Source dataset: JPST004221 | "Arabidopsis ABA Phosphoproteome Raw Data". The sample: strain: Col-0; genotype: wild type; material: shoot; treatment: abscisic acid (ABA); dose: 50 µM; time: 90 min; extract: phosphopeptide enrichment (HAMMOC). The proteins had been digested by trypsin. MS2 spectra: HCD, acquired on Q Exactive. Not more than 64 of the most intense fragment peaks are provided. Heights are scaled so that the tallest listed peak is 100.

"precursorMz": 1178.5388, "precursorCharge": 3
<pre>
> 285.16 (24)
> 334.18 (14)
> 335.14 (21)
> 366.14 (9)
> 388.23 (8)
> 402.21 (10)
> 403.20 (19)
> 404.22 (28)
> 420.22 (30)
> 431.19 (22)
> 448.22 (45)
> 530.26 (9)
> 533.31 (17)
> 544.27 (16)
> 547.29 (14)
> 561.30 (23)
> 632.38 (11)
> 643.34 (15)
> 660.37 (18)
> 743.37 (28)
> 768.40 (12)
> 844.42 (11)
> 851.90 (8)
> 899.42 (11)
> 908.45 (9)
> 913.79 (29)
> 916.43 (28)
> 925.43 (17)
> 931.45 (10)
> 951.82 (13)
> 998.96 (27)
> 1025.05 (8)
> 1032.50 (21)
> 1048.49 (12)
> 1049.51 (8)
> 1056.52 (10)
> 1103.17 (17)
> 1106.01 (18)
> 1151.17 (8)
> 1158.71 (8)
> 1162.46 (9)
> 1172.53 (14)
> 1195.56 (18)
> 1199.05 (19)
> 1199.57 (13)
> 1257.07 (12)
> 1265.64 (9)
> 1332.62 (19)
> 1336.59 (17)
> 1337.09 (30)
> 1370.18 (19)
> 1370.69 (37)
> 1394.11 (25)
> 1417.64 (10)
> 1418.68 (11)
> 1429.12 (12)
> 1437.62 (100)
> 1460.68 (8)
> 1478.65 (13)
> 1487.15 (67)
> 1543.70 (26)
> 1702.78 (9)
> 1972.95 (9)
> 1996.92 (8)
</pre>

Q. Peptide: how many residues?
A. Length: 31 residues.

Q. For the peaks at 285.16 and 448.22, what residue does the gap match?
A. Gap: 163.06 | Match: tyrosine (Y) | Residue mass: 163.06

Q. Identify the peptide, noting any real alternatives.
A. LNGYIVSDC(cam)DSVDVFFNQQHYTSTPEEAAAR [0.98]

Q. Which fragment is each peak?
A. 388.23 y4, 743.37 y7, 844.42 y8, 931.45 y9, 1032.50 y10, 1195.56 y11, 1332.62 y12, 1460.68 y13, 1702.78 y15, 851.90 y15++, 925.43 y16++, 1996.92 y17, 998.96 y17++, 1048.49 y18++, 1106.01 y19++, 1199.05 y21++, 1336.59 y23++, 1394.11 y24++, 1437.62 y25++, 1487.15 y26++, 1543.70 y27++, 285.16 b3, 448.22 b4, 561.30 b5, 660.37 b6, 1429.12 y25-NH3++, 1478.65 y26-NH3++, 431.19 b4-NH3, 544.27 b5-NH3, 643.34 b6-NH3, 1337.09 b23-NH3++, 420.22 a4, 533.31 a5, 632.38 a6, 1172.53 p-H2O+++, 334.18 internal-GYI, 335.14 internal-NGY